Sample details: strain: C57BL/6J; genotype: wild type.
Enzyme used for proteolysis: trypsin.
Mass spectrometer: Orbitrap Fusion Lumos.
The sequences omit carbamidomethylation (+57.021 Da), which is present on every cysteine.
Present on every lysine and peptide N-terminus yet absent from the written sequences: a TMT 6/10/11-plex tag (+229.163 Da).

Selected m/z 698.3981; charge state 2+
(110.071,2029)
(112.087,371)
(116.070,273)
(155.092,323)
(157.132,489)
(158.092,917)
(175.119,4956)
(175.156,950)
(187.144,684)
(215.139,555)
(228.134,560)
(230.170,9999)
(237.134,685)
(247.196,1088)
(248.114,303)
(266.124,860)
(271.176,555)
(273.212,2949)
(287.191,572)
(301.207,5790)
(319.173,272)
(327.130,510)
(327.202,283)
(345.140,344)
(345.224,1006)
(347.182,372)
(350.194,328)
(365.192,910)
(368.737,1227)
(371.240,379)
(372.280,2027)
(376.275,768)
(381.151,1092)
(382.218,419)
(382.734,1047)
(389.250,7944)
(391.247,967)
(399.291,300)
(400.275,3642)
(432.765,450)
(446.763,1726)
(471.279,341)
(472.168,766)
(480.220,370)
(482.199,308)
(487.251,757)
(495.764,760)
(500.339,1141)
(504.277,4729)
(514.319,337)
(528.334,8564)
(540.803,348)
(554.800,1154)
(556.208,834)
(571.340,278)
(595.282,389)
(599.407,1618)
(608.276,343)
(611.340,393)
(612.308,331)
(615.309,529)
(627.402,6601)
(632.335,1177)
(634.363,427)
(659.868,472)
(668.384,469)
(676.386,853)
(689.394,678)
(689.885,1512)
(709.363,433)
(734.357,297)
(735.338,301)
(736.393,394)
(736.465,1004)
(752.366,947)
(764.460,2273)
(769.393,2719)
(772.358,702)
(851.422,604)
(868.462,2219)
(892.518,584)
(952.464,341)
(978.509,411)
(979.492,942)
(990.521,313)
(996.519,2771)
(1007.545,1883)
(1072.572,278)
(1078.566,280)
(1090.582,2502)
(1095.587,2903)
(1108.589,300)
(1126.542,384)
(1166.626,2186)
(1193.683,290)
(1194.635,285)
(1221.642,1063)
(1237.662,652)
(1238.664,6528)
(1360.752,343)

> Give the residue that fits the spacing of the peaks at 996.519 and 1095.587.
A difference of 99.068 is observed; it matches valine (V), residue mass 99.068.

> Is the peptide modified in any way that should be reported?
Negative.

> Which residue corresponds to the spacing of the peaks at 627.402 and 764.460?
Here the gap is 137.058, a match for histidine (H) with its residue mass of 137.059.

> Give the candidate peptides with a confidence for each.
AVQVHQDTLR 99%

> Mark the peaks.
230.170: intact tag, 528.334: b3, 389.250: y3, 627.402: b4, 301.207: b1, 175.119: y1, 504.277: y4, 400.275: b2, 273.212: a1, 1095.587: y9, 996.519: y8, 769.393: y6, 1090.582: b8-H2O, 764.460: b5, 868.462: y7, 110.071: immonium H, 372.280: a2, 1007.545: b7, 446.763: b6 2+, 599.407: a4, 689.885: precursor-NH3 2+, 632.335: y5, 554.800: b8 2+, 500.339: a3, 381.151: int(HQD), 382.734: b5 2+, 736.465: a5, 752.366: y6-NH3, 979.492: y8-NH3, 158.092: y1-NH3, 365.192: int(QVH), 266.124: int(HQ), 495.764: b7-NH3 2+, 487.251: y4-NH3, 237.134: int(VH), 187.144: int(TL-CO), 689.394: precursor-H2O 2+, 892.518: b6, 228.134: int(VQ), 215.139: int(TL), 271.176: y2-NH3, 615.309: y5-NH3, 327.130: int(QDT-H2O), 978.509: y8-H2O, 611.340: b9 2+, 371.240: y3-H2O, 112.087: immonium R-NH3, 480.220: int(VHQD), 345.140: int(QDT), 990.521: b7-NH3, 482.199: int(HQDT), 1108.589: b8, 327.202: int(VQV), 1078.566: y9-NH3

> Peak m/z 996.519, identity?
At m/z 996.519: y8, corresponding to the last 8 residues (QVHQDTLR), charge 1+.

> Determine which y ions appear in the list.
y1, y3, y4, y5, y6, y7, y8 and y9.

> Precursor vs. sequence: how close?
The deviation from the calculated m/z of 698.3989 is -1.2 ppm.

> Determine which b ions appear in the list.
b1, b2, b3, b4, b5, b6, b7, b8 and b9.